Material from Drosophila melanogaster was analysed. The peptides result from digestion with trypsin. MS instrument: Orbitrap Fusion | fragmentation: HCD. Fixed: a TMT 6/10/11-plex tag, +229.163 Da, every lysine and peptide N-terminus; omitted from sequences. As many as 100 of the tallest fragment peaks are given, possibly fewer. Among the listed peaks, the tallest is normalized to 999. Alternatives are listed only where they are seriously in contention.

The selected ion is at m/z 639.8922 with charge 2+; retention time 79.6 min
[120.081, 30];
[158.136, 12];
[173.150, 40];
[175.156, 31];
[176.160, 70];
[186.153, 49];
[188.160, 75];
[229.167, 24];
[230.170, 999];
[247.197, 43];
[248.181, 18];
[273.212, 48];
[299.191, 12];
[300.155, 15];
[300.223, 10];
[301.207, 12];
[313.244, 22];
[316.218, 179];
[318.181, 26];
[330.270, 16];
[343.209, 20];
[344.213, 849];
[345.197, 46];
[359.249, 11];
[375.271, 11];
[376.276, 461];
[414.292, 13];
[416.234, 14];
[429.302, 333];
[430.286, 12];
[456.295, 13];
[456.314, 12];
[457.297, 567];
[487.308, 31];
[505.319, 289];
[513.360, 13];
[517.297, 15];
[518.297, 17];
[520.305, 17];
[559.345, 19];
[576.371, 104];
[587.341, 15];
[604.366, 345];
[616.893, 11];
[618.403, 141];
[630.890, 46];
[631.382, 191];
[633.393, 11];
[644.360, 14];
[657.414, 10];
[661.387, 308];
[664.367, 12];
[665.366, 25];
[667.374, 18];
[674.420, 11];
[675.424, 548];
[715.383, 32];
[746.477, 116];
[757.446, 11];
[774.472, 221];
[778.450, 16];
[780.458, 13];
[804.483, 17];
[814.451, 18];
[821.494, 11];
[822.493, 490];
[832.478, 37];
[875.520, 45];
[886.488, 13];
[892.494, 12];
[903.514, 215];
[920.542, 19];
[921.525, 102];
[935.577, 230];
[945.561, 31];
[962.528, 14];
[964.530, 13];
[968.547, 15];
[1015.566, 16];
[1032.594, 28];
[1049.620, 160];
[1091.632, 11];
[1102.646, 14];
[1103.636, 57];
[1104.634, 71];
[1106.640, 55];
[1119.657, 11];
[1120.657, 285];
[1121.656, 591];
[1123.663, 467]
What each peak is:
mz,ion
376.28,y1 +K
505.32,y2 +E
618.40,y3 +L
675.42,y4 +G
822.49,y5 +F
935.58,y6 +L
344.21,b1 +N
457.30,b2 +L
604.37,b3 +F
661.39,b4 +G
774.47,b5 +L
903.51,b6 +E
359.25,y1-17
487.31,y2-18
657.41,y4-18
804.48,y5-18
587.34,b3-17
644.36,b4-17
757.45,b5-17
886.49,b6-17
316.22,a1
429.30,a2
576.37,a3
633.39,a4
746.48,a5
875.52,a6
630.89,precursor-18^2+
631.38,precursor-17^2+
300.16,GLE internal
318.18,LFG internal
120.08,immonium F
230.17,intact tag
Proposed peptide: NLFGLEK
ID confidence: 99%
Modified residues: only the fixed ones
Elemental formula: C54[13C]8H101N11[15N]2O15
Intensity explained: 70%
Bonds covered: 6 of 6
Protein: Phosphotransferase (Hex-C, Q9GTU5)
Protein's organism: Drosophila melanogaster
Measured neutral mass: 1277.770 Da
Residues the ladder does not order: none